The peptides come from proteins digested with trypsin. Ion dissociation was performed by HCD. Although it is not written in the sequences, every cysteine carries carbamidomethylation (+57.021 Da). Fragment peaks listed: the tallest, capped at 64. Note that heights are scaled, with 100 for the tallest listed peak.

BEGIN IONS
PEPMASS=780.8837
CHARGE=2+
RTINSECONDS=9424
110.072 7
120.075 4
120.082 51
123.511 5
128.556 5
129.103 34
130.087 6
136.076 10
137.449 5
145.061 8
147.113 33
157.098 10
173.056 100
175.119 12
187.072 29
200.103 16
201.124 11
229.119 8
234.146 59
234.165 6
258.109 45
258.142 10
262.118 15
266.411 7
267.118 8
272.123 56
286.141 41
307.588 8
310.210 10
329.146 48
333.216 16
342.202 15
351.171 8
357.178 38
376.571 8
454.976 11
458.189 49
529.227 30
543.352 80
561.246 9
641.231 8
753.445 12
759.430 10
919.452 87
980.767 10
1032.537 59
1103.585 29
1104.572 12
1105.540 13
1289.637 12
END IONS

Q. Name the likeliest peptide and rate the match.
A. [Carbamyl]-EVGEAICTDPLVSK
Posterior probability: 99%

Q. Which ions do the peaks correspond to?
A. y1-H2O at 129.103, y1-NH3 at 130.087, a1 at 145.061, y1 at 147.113, int VG at 157.098, b1 at 173.056, int GE at 187.072, y2 at 234.146, int GEA at 258.109, b2 at 272.123, int VGE at 286.141, b3 at 329.146, y3 at 333.216, int VGEA at 357.178, b4 at 458.189, b5 at 529.227, y5 at 543.352, y7 at 759.430, y8 at 919.452, y9 at 1032.537, y10 at 1103.585, y12 at 1289.637

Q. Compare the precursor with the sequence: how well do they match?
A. The theoretical value, m/z 780.8823, yields a relative error of +1.7 ppm.